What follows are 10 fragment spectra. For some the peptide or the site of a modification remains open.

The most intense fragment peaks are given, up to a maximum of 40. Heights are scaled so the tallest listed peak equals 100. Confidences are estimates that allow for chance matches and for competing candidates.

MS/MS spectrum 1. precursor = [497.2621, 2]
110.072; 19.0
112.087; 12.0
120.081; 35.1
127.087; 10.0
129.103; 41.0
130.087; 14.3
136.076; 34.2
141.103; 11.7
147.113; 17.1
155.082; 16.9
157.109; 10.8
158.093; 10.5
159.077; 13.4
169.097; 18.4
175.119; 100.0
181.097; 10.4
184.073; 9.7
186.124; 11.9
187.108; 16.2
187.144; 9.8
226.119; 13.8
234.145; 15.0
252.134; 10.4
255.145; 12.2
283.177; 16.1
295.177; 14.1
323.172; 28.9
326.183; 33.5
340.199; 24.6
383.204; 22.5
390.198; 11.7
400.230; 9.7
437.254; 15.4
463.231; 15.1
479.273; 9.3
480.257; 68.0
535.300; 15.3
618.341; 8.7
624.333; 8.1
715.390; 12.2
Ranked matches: unknown
Precursor neutral mass: 992.510 Da

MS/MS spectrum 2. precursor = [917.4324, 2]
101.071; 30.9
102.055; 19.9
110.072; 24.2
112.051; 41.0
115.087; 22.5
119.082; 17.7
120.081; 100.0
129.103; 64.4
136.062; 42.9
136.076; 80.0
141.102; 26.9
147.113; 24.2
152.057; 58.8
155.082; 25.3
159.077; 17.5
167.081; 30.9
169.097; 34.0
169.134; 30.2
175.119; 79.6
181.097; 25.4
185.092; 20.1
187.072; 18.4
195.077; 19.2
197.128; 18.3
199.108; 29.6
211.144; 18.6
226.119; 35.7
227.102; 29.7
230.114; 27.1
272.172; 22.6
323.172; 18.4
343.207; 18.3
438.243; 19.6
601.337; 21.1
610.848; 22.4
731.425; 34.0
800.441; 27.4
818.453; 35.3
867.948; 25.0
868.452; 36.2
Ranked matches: unassigned
Precursor neutral mass: 1832.850 Da

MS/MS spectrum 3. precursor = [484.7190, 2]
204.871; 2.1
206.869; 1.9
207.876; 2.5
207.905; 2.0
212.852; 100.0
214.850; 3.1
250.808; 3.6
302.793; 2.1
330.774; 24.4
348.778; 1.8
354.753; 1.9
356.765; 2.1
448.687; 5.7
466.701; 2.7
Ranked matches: no peptide assigned
Precursor neutral mass: 967.423 Da

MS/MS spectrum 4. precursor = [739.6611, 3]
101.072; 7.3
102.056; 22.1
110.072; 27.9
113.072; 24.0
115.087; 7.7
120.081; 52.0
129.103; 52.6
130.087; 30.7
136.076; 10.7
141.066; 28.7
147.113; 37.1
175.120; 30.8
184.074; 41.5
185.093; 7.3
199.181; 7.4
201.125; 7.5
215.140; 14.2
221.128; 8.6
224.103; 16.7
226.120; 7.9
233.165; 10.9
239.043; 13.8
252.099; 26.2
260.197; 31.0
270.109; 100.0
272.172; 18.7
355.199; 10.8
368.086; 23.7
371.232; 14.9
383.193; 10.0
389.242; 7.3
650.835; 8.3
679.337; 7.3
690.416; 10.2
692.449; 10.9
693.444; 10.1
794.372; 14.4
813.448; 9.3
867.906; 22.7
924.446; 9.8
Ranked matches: unknown
Precursor neutral mass: 2215.961 Da

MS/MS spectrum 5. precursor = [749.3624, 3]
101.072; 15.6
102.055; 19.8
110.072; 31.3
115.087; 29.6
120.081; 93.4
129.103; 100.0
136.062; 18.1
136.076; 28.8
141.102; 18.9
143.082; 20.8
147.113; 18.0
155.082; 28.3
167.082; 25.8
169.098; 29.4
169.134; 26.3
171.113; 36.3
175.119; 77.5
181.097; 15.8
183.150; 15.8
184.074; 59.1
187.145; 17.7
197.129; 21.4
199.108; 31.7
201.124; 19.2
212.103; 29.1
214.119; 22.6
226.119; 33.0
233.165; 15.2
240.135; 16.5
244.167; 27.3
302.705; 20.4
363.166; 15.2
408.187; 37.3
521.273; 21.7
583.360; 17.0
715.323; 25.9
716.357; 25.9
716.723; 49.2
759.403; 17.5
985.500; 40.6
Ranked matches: none found
Precursor neutral mass: 2245.065 Da

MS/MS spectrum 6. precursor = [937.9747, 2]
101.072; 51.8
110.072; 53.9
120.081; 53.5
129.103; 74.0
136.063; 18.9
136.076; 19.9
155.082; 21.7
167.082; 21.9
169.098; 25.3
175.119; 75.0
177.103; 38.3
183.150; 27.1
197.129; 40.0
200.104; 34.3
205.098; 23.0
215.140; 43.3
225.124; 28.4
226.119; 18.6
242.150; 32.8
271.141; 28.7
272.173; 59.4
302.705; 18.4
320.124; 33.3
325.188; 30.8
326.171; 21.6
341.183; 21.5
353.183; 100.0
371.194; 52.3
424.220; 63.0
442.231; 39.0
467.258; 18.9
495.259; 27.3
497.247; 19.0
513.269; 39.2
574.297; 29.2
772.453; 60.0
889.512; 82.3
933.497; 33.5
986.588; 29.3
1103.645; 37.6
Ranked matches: no peptide assigned
Precursor neutral mass: 1873.935 Da

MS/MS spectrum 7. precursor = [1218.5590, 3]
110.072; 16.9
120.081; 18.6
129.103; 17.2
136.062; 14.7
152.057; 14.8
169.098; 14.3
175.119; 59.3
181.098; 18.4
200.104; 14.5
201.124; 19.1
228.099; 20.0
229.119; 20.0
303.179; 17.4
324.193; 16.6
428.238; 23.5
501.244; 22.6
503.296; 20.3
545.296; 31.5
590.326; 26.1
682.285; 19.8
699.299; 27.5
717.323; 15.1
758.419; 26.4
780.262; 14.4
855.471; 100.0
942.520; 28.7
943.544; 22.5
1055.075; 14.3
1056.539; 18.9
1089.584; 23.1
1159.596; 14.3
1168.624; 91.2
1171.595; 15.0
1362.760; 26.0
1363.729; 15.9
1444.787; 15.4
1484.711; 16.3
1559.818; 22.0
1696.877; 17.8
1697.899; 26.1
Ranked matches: none found
Precursor neutral mass: 3652.655 Da

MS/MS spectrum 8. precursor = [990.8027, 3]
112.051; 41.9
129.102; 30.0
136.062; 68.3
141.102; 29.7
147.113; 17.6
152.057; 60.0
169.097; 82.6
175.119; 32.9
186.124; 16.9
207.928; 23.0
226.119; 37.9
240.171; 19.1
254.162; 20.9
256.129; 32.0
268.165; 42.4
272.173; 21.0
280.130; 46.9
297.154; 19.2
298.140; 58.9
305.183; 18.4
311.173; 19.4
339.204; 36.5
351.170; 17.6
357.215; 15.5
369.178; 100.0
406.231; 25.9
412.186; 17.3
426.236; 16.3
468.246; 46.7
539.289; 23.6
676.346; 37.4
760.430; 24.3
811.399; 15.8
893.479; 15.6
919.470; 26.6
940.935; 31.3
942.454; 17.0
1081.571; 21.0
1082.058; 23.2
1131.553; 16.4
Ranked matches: no confident match
Precursor neutral mass: 2969.386 Da

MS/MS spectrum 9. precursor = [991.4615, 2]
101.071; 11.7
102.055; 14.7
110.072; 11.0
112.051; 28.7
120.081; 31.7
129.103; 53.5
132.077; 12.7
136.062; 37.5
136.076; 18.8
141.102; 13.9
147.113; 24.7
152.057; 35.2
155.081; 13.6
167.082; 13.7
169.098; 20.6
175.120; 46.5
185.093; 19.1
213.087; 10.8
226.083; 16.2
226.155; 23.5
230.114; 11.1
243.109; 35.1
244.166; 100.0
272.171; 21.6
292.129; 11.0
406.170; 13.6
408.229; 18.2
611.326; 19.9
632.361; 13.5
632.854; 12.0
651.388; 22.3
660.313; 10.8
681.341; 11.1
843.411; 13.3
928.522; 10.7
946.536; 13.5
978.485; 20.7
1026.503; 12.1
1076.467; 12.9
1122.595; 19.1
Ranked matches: not identified
Precursor neutral mass: 1980.908 Da

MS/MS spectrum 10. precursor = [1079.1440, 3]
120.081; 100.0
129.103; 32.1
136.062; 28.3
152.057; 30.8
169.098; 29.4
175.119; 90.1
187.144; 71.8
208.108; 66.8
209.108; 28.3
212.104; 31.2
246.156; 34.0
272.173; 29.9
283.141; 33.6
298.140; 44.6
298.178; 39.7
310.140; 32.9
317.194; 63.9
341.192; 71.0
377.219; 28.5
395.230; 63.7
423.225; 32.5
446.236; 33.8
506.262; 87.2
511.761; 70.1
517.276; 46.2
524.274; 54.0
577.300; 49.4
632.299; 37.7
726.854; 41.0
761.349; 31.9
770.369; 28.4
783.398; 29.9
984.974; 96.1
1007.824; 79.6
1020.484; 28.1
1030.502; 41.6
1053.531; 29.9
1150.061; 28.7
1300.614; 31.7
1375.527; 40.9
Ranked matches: none found
Precursor neutral mass: 3234.410 Da

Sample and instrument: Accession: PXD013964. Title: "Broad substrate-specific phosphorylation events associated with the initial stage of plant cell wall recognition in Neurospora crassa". The origin of the sample is Neurospora crassa. Peptides were generated by digestion with trypsin. Source instrument: Q Exactive.